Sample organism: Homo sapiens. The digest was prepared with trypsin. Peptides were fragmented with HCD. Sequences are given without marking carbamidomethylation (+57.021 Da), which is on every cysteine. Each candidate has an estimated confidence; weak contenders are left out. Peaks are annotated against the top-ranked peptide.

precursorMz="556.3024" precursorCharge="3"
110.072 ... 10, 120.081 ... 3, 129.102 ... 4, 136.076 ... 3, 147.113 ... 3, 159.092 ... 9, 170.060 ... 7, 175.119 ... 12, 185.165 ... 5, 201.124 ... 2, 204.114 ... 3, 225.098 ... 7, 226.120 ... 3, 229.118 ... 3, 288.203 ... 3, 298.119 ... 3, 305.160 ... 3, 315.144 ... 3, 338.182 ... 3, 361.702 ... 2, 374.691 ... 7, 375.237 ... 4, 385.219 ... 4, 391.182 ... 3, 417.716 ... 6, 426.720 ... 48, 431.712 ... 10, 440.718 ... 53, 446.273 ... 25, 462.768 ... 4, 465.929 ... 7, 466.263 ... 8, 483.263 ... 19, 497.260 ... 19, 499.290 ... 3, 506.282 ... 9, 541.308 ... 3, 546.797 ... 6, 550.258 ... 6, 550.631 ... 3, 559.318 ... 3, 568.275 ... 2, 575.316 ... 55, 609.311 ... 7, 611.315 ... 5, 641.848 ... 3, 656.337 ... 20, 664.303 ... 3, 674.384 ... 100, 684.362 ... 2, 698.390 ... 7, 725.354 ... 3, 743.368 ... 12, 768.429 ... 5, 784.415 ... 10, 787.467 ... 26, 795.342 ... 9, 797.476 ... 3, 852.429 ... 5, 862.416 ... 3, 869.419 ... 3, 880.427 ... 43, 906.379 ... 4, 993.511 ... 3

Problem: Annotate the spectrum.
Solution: 175.119 y1, 288.203 y2, 375.237 y3, 446.273 y4, 575.316 y5, 674.384 y6, 787.467 y7, 462.768 y8++, 506.282 y9++, 641.848 y11++, 698.390 y12++, 465.929 y12+++, 784.415 y14++, 541.308 b5, 656.337 b6, 743.368 b7, 880.427 b8, 440.718 b8++, 993.511 b9, 497.260 b9++, 546.797 b10++, 611.315 b11++, 725.354 b7-H2O, 862.416 b8-H2O, 431.712 b8-H2O++, 129.102 a2, 852.429 a8, 550.631 p-NH3+++, 201.124 int SI, 225.098 int SH, 229.118 int DL, 338.182 int SHI, 385.219 int DLR, 110.072 imm. H, 466.263 y12+++ M+1

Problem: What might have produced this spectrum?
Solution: VGDLRN[Deamidated]SHIVEASIR
Reliability: confident